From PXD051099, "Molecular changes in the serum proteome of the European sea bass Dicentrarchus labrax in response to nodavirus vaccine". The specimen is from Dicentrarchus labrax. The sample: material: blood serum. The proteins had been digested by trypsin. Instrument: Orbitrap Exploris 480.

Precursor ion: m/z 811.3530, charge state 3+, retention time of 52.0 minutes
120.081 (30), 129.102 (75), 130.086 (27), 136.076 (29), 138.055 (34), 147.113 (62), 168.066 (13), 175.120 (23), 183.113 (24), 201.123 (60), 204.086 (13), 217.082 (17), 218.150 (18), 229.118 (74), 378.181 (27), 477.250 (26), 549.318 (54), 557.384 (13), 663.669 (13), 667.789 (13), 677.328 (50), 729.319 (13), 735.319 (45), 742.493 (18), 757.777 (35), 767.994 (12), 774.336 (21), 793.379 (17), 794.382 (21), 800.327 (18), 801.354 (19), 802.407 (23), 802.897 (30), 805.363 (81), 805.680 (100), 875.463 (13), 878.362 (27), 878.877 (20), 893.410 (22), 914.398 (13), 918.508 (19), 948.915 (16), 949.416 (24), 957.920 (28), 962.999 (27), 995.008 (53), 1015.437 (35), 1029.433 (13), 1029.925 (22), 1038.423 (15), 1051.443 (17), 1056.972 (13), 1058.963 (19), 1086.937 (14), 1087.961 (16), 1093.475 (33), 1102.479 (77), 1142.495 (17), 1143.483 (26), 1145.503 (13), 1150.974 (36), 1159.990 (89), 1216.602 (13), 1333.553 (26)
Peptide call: IDSSDESNIEQEEIKAEVC(cam)AK and a calcium ion in place of two protons (+37.947 Da), position not fixed by the fragments
Confidence in the match: 90%
Alternative assignments: none found
Observed mass: 2431.037 Da
Peak assignments: {"y1-H2O": 129.102, "y1-NH3": 130.086, "y1": 147.113, "a2": 201.123, "int. ES": 217.082, "y2": 218.150, "b2": 229.118, "y3": 378.181, "y4": 477.250, "y6": 677.328, "y19+++": 735.319, "p-NH3+++": 805.680, "b15++": 878.362, "y15++": 893.410, "y8": 918.508, "y16-H2O++": 948.915, "y16-NH3++": 949.416, "y16++": 957.920, "y17++": 1015.437, "y18++": 1058.963, "y19-H2O++": 1093.475, "y19++": 1102.479, "b20++": 1143.483, "y20-H2O++": 1150.974, "y20++": 1159.990}